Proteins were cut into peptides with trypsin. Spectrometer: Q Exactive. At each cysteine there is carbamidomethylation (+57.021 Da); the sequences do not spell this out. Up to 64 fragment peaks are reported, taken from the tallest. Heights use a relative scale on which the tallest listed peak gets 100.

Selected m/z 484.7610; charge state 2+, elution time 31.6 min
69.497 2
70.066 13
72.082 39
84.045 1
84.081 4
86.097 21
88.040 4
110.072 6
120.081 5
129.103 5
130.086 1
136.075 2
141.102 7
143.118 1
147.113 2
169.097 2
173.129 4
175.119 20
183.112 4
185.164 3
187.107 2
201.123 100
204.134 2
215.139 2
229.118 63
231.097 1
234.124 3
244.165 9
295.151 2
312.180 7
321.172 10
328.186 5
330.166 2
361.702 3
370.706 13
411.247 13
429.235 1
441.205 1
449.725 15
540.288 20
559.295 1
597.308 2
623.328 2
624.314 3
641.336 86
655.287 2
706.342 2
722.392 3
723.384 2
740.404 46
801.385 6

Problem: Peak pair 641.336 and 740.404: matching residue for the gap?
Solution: They sit 99.068 apart, and that matches valine (V) (residue mass 99.068).

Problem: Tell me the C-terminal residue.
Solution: R, that is, arginine.

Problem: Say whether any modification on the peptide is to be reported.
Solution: No modification to report.

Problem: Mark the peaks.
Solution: 72.082 -> imm(V), 84.045 -> imm(E-H2O), 86.097 -> imm(L/I), 88.040 -> a(1), 110.072 -> imm(H), 175.119 -> y(1), 201.123 -> a(2), 229.118 -> b(2), 231.097 -> internal TE, 295.151 -> y(2)-NH3, 312.180 -> y(2), 321.172 -> y(5) 2+, 328.186 -> b(3), 330.166 -> internal VTE, 361.702 -> y(6)-H2O 2+, 370.706 -> y(6) 2+, 411.247 -> y(3), 429.235 -> b(4), 540.288 -> y(4), 623.328 -> y(5)-H2O, 624.314 -> y(5)-NH3, 641.336 -> y(5), 722.392 -> y(6)-H2O, 723.384 -> y(6)-NH3, 740.404 -> y(6)

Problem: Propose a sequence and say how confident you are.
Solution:
- DLVTEVHR, confident, 99%

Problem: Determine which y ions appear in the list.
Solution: y1, y2, y3, y4, y5 and y6.

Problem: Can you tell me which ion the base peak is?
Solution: The peak at m/z 201.123 comes from a(2), that is, the first 2 residues (DL), charge 1+, minus CO.

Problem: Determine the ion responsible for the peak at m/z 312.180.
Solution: The ion y(2) gives the peak at m/z 312.180; it corresponds to the last 2 residues (HR), charge 1+.

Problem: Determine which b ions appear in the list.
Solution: b2, b3 and b4.